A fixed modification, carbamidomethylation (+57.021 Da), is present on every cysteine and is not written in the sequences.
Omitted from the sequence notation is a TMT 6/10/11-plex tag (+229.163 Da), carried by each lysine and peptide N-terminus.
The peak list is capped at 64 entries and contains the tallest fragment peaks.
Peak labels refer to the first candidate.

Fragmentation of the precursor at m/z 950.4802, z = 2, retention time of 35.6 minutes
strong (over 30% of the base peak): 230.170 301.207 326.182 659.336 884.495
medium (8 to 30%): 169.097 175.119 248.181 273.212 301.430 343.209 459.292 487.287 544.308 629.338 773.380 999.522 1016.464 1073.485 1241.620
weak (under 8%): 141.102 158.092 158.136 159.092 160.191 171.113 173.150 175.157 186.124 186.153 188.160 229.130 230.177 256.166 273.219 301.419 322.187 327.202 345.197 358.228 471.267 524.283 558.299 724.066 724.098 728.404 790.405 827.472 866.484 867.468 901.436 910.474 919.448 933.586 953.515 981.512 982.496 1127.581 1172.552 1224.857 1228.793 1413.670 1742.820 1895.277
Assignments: 175.119 is y(1) +R, 343.209 is y(3) +PA, 471.267 is y(4) +Q, 558.299 is y(5) +S, 629.338 is y(6) +A, 728.404 is y(7) +V, 827.472 is y(8) +V, 884.495 is y(9) +G, 999.522 is y(10) +D, 1127.581 is y(11) +Q, 1241.620 is y(12) +N, 1413.670 is y(14) +GN(deam), 301.207 is b(1) +A, 487.287 is b(2) +W, 544.308 is b(3) +G, 659.336 is b(4) +N(deam), 773.380 is b(5) +N, 901.436 is b(6) +Q, 1016.464 is b(7) +D, 1073.485 is b(8) +G, 1172.552 is b(9) +V, 158.092 is y(1)-NH3, 229.130 is y(2)-NH3, 326.182 is y(3)-NH3, 866.484 is y(9)-H2O, 867.468 is y(9)-NH3, 981.512 is y(10)-H2O, 982.496 is y(10)-NH3, 273.212 is a(1), 459.292 is a(2), 141.102 is internal-PA-CO, 169.097 is internal-PA, 171.113 is internal-VA, 256.166 is internal-GVV, 327.202 is internal-GVVA, 159.092 is imm(W), 230.170 is whole tag
Match: AWGN(deam)NQDGVVASQPAR (confident)
Mods: deamidation on N4 | Precursor mass error: +1.1 ppm | Backbone bonds with an ion: 14 of 15 | From protein: Synaptosomal-associated protein 25 (Snap25, P60879) | Protein's organism: Mus musculus | Measured neutral mass: 1898.946 Da

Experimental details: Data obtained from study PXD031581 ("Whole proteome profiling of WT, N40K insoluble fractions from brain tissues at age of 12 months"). Species: Mus musculus. The digest was prepared with trypsin. Fragmentation: HCD; instrument: Q Exactive HF.